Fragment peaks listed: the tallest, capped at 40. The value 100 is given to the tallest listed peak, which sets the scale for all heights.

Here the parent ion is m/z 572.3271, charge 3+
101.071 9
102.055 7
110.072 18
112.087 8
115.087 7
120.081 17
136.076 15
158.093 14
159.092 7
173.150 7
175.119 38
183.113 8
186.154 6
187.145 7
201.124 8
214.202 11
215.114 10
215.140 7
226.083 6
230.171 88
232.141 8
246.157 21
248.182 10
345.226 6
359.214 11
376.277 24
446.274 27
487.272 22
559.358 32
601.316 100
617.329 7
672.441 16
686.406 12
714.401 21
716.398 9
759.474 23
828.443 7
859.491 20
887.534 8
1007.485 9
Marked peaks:
y1 175.119
y2 232.141
y3 345.226
y4 446.274
y5 559.358
y6 672.441
y7 759.474
y8 887.534
b1 359.214
b3 487.272
b4 601.316
b5 714.401
b6 828.443
y1-NH3 158.093
y2-NH3 215.114
a5 686.406
int SL-H2O 183.113
int LT-CO 187.145
int SL 201.124
int LT 215.140
immonium Q 101.071
immonium E 102.055
immonium R-NH3 112.087
whole tag 230.171
Shortlist:
1. [+229.1629]-EAGNINQSLLTLGR (prob. 99%)
Modified residues: a TMT 6/10/11-plex tag on the N-terminus; Molecular formula: C70[13C]4H128N21[15N]O24; Theoretical neutral mass: 1713.9576 Da; Intensity explained: 72%; Bond coverage: 12 of 13; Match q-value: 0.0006; Protein match: Kinesin-like protein KIF11 (KIF11, P52732); Protein positions: 284-297; Taxon: Homo sapiens; Measured neutral mass: 1713.959 Da; Order not fixed by the main ion series: A2-G3

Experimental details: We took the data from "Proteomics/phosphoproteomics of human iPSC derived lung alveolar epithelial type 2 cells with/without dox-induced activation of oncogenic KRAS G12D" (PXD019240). The analysed material came from Homo sapiens. Sample details: strain: iPSC line with NKX2-1 GFP and SFTPC tdTomato reporters; material: iPSC-derived alveolar epithelial type 2 cells; genotype: doxycycline-inducible KRAS G12D in AAVS1; extract: whole proteome; tmt mix: doxycycline vs vehicle. The sample was digested using trypsin. The mass spectrometer used for acquisition was Q Exactive HF-X. These are deconvoluted peaks, so an ion of higher charge, the precursor included, can appear at its 1+ m/z.